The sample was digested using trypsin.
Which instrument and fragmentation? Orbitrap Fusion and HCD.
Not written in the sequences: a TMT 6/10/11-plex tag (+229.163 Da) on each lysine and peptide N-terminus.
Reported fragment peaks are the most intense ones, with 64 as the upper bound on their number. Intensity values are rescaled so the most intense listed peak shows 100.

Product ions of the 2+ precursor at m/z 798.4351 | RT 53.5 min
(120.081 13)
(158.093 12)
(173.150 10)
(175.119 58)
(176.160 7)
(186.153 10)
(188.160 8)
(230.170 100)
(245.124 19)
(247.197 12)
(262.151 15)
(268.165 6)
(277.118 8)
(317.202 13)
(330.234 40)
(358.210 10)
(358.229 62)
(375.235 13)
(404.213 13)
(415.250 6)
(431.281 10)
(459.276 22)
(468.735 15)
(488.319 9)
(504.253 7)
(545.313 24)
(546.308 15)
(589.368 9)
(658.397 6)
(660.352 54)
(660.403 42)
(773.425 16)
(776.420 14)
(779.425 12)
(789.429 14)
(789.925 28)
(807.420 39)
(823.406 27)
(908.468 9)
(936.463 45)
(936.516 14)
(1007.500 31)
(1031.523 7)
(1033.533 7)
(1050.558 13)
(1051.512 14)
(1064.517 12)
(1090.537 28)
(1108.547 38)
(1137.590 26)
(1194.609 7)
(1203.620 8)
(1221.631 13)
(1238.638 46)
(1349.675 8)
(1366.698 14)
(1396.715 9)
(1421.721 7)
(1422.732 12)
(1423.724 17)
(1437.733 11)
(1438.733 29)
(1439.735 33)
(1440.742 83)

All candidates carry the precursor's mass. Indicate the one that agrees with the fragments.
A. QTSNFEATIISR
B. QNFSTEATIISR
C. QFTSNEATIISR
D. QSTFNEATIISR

QTSNFEATIISR, option A. Matches (b and y ions) = 19 for A, 14 for B, 14 for C and 16 for D.

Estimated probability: 99%
Fragment assignments:
immonium F	120.081
y1-NH3	158.093
y1	175.119
intact tag	230.170
y2-NH3	245.124
y2	262.151
internal-FE	277.118
a1	330.234
y3-NH3	358.210
b1	358.229
y3	375.235
a2	431.281
b2	459.276
y4	488.319
b3	546.308
y5	589.368
b4	660.352
y6	660.403
a5	779.425
precursor-H2O^2	789.429
precursor-NH3^2	789.925
b5	807.420
a6	908.468
b6	936.463
y8	936.516
b7	1007.500
y9-NH3	1033.533
y9	1050.558
b8-H2O	1090.537
b8	1108.547
y10	1137.590
b9-H2O	1203.620
b9	1221.631
y11	1238.638